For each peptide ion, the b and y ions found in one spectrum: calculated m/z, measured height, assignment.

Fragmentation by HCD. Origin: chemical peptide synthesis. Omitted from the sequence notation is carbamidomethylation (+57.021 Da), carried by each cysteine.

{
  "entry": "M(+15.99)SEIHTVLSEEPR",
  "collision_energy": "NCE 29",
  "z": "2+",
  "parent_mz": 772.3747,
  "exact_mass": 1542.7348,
  "MZ": [175.1190, 235.0747, 272.1717, 358.1576, 364.1173, 401.2143, 477.2014, 530.2569, 534.2776, 590.8196, 614.2603, 617.2889, 655.3409, 698.8570, 715.3079, 730.3730, 814.3763, 829.4414, 927.4604, 930.4891, 1014.4924, 1067.5480, 1143.5350, 1180.6321, 1272.5776, 1309.6747, 1396.7067],
  "i": [110, 320, 949, 20, 420, 140, 100, 60, 300, 70, 160, 320, 60, 100, 100, 470, 110, 420, 100, 999, 20, 799, 20, 180, 120, 60, 30],
  "ion": ["y1", "b2", "y2", "b6^2", "b3", "y3", "b4", "y4", "y9^2", "y10^2", "b5", "y5", "y11^2", "y12^2", "b6", "y6", "b7", "y7", "b8", "y8", "b9", "y9", "b10", "y10", "b11", "y11", "y12"]
}

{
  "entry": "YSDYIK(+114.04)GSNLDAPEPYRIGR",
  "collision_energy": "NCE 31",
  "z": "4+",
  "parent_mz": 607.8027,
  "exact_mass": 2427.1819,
  "MZ": [175.1190, 251.1026, 366.1296, 381.2245, 445.7458, 494.2722, 529.1929, 529.7907, 587.3042, 596.3113, 634.0060, 642.2770, 643.8462, 688.3605, 700.8677, 726.7028, 744.3837, 755.7134, 772.8944, 884.4149, 893.9634, 950.5054, 987.5370],
  "i": [40, 230, 230, 130, 30, 330, 70, 959, 999, 210, 170, 60, 270, 110, 230, 50, 190, 60, 839, 40, 330, 50, 30],
  "ion": ["y1", "b2", "b3", "y6^2", "y7^2", "y8^2", "b4", "y9^2", "y10^2", "y15^3", "y16^3", "b5", "y11^2", "y17^3", "y12^2", "y18^3", "y13^2", "y19^3", "y14^2", "b6", "y15^2", "y16^2", "y8"]
}

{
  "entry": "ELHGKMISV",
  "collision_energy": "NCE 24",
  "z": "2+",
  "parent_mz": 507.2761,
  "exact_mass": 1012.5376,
  "MZ": [118.0863, 205.1183, 243.1339, 318.2024, 380.1928, 386.2127, 405.2206, 442.7548, 448.7366, 449.2428, 565.3093, 577.3378, 634.3593, 696.3497, 771.4182, 809.4338, 896.4658],
  "i": [90, 400, 50, 20, 210, 999, 90, 150, 340, 140, 20, 20, 300, 70, 190, 290, 50],
  "ion": ["y1", "y2", "b2", "y3", "b3", "y7^2", "b7^2", "y8^2", "b8^2", "y4", "b5", "y5", "y6", "b6", "y7", "b7", "b8"]
}

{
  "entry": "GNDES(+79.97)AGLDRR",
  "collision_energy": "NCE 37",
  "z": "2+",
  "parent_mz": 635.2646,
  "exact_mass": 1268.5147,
  "MZ": [172.0717, 175.1190, 287.0986, 308.6799, 331.2201, 344.1985, 446.2470, 616.3525, 983.4306],
  "i": [240, 599, 210, 100, 999, 310, 40, 70, 180],
  "ion": ["b2", "y1", "b3", "y5^2", "y2", "y6^2", "y3", "y5", "y8"]
}

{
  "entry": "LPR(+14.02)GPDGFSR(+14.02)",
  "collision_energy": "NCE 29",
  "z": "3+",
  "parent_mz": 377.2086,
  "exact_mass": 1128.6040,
  "MZ": [189.1346, 276.1666, 423.2350, 438.2823, 460.2408, 480.2565, 508.7672, 595.2834, 692.3362, 707.3835, 749.3577],
  "i": [40, 70, 30, 10, 60, 160, 999, 40, 10, 10, 60],
  "ion": ["y1", "y2", "y3", "b4", "y8^2", "y4", "y9^2", "y5", "y6", "b7", "y7"]
}

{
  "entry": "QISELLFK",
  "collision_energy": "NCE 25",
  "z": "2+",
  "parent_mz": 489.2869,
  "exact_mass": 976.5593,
  "MZ": [147.1128, 242.1499, 294.1812, 368.7156, 407.2653, 425.2577, 520.3494, 649.3920, 736.4240, 849.5081],
  "i": [200, 130, 440, 280, 290, 20, 390, 170, 999, 50],
  "ion": ["y1", "b2", "y2", "y6^2", "y3", "y7^2", "y4", "y5", "y6", "y7"]
}

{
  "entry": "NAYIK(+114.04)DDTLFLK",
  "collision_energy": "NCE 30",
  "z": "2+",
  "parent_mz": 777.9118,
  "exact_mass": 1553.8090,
  "MZ": [147.1128, 186.0873, 260.1969, 349.1506, 407.2653, 462.2347, 520.3494, 547.2980, 603.8401, 621.3970, 685.3718, 704.3726, 720.8903, 736.4240, 851.4509, 934.4265, 1093.5887, 1148.5582, 1206.6729, 1295.6266, 1369.7362],
  "i": [260, 390, 200, 939, 270, 90, 60, 240, 280, 130, 480, 110, 330, 140, 579, 30, 999, 40, 539, 50, 160],
  "ion": ["y1", "b2", "y2", "b3", "y3", "b4", "y4", "y8^2", "y9^2", "y5", "y10^2", "b5", "y11^2", "y6", "y7", "b7", "y8", "b9", "y9", "b10", "y10"]
}

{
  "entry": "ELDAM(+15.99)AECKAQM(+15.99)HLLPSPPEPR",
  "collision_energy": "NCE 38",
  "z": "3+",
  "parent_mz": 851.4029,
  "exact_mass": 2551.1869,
  "MZ": [175.1190, 243.1339, 272.1717, 298.1635, 358.1609, 429.1980, 498.2671, 595.3198, 647.2705, 682.3519, 779.4046, 892.4887, 1005.5728, 1142.6317],
  "i": [100, 40, 500, 30, 70, 30, 40, 240, 20, 70, 999, 390, 130, 90],
  "ion": ["y1", "b2", "y2", "y5^2", "b3", "b4", "y4", "y5", "b6", "y6", "y7", "y8", "y9", "y10"]
}